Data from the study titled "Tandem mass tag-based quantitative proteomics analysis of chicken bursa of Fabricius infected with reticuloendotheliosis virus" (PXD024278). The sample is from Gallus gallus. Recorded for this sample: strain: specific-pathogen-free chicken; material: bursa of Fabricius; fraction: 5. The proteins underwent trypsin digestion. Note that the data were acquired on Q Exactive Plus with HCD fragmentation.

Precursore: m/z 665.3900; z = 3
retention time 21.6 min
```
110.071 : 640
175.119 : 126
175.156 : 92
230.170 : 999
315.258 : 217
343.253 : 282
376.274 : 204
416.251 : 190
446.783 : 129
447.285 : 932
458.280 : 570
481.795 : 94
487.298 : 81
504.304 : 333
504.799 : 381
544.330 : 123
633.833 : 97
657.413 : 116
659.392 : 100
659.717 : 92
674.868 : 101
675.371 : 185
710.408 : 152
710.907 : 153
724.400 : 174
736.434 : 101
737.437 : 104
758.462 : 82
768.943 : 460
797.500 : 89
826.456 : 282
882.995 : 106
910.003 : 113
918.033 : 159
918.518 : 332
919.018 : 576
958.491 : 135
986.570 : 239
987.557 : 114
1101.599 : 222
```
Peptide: [TMT6plex]-INSITLDN[Deamidated]C[Carbamidomethyl]K[TMT6plex]K[TMT6plex], probability 0.75 or [TMT6plex]-INSITIDN[Deamidated]C[Carbamidomethyl]K[TMT6plex]K[TMT6plex], probability 0.20
I/L variants: identical fragment masses.
Peak assignments under the best match:
- 376.274: y1
- 447.285: y3++
- 504.799: y4++
- 826.456: y10++
- 343.253: b1
- 544.330: b3
- 657.413: b4
- 758.462: b5
- 986.570: b7
- 1101.599: b8
- 315.258: a1
- 659.392: prec-H2O+++
- 659.717: prec-NH3+++
- 230.170: whole tag